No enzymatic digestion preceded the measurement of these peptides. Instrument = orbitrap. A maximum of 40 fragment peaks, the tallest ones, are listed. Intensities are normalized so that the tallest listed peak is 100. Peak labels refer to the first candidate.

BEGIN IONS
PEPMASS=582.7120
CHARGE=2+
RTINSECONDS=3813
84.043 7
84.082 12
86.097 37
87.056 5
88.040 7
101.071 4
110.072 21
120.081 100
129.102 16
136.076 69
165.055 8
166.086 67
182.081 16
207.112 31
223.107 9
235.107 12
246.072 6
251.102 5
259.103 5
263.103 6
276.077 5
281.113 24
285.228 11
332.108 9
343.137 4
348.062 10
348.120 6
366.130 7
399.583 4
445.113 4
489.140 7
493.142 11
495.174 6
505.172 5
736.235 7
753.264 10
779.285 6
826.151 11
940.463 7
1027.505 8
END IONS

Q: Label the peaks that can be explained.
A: y1 +F at 166.086; y2 +D at 281.113; b2 +YS at 251.102; b3 +D at 366.130; b4 +E at 495.174; b7 +SGN at 753.264; y2-H2O at 263.103; b3-H2O at 348.120; b7-NH3 at 736.235; a2 at 223.107; int(SGN) at 259.103; int(SDE) at 332.108; imm. E-H2O at 84.043; imm. N at 87.056; imm. D at 88.040; imm. F at 120.081; imm. Y at 136.076

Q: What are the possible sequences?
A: YSDESGNMDF
Conf.: 0.99
Competing matches: nothing close

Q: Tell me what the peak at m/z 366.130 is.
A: At m/z 366.130 the ion is b3, which denotes the first 3 residues (YSD), charge 1+.

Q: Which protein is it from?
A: Calpain small subunit 1 (CAPNS1, P04632), residues 217 to 226.

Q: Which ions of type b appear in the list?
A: b2, b3, b4 and b7.

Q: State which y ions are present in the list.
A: y1 and y2.